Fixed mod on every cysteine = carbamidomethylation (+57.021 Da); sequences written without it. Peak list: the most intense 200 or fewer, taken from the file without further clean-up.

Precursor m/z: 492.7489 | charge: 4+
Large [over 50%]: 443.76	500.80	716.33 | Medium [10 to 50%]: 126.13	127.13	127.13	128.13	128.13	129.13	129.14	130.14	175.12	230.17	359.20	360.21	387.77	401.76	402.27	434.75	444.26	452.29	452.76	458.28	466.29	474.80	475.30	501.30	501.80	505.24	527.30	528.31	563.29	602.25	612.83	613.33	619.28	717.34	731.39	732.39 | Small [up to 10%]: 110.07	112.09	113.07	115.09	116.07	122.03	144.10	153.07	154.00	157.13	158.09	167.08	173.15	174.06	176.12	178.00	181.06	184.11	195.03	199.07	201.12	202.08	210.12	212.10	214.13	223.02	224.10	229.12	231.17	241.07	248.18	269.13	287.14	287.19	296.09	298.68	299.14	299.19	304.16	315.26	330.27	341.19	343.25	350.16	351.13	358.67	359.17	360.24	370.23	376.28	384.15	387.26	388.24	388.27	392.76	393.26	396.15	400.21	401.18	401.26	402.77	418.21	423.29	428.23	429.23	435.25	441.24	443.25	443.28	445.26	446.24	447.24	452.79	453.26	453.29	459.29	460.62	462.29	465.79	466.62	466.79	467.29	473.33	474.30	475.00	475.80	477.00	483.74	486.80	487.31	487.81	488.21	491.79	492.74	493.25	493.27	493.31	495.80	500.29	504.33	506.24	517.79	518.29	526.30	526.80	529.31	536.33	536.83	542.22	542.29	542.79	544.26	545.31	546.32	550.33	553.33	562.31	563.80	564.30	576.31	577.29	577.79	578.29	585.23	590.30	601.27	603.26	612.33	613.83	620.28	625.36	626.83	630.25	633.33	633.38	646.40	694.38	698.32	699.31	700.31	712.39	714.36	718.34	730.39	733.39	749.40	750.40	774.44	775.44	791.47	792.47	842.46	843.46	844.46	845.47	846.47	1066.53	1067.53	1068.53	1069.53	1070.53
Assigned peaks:
imm. H: 110.07
y1: 175.12
y6++: 358.67
y3: 359.20
b3: 466.29
y8++: 500.80
y5-NH3: 602.25
y5-NH3 isotope: 603.26
y5: 619.28
y6-NH3: 699.31
y6-NH3 isotope: 700.31
y6: 716.33
y6 isotope: 717.34
y7: 844.46
y7 isotope: 845.47
ID: QRT(+79.97)DHHIRQPLFPSR (high, 98%)
Calculated mass: 1966.9639 Da | Cleavages seen: 7 of 14 | Neutral mass: 1966.966 Da | Residues the ladder does not order: Q1-T3, D4-I7, L11-F12, P13-S14

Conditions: The origin of the sample is Mus musculus. Recorded for this sample: strain: C57BL/6J; material: pancreatic islets. MS2 resolution: low (0.5 m/z tolerance).